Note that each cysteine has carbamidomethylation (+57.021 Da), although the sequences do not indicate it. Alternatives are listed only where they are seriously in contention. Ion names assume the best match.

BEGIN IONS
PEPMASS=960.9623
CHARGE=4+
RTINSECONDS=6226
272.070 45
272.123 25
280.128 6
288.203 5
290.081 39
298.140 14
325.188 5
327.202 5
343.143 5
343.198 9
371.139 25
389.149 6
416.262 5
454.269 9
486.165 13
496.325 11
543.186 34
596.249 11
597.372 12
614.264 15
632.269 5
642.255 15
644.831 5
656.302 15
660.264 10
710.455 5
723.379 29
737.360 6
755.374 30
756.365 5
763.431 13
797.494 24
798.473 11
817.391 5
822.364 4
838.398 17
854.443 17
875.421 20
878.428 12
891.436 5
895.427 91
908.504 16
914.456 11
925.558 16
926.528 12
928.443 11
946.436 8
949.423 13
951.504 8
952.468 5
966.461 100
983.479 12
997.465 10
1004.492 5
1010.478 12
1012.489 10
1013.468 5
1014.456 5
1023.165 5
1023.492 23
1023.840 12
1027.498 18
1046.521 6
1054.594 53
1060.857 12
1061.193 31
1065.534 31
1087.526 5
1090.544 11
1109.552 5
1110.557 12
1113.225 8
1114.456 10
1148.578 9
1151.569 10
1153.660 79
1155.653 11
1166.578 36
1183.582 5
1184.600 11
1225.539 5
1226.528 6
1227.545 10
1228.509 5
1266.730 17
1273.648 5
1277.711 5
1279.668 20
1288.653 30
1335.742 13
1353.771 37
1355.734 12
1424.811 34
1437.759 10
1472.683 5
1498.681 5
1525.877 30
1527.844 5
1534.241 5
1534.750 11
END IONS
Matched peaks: 496.325 [y4] | 597.372 [y5 +T] | 710.455 [y6 +L] | 797.494 [y7 +S] | 925.558 [y8 +Q] | 1054.594 [y9 +E] | 1153.660 [y10 +V] | 1266.730 [y11 +I] | 1353.771 [y12 +S] | 1424.811 [y13 +A] | 1525.877 [y14 +T] | 763.431 [y14^2] | 1273.648 [y22^2] | 1534.241 [y27^2] | 1023.165 [y27^3] | 1060.857 [y28^3 +L] | 290.081 [b2 +EC] | 389.149 [b3 +V] | 660.264 [b6 +DGV] | 454.269 [y8-18^2] | 272.070 [b2-18] | 371.139 [b3-18] | 486.165 [b4-18] | 543.186 [b5-18] | 642.255 [b6-18] | 632.269 [a6] | 272.123 [int. VDG] | 327.202 [int. GVLG] | 1023.492 [y27^3+i] | 1061.193 [y28^3+i] | 1534.750 [y27^2+i]
Proposed sequence: ECVDGVLGGEDYNHNNINQWTASIVEQSLTHLVK selected as M+1
Match confidence: 0.85
Calculated mass: 3838.8221 Da; From protein: Dynein light chain Tctex-type 3 (DYNLT3, P51808); Position in protein: 24-57; Species: Homo sapiens; Precursor neutral mass: 3839.820 Da (M+1 peak)

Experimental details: Sample source (organism): Homo sapiens. Sample details: material: lung tissue; clinical group: lung adenocarcinoma tumor; method: nanoLC-MS/MS, Q Exactive Plus, data-dependent, label-free. Proteins were digested with trypsin. These are HCD spectra.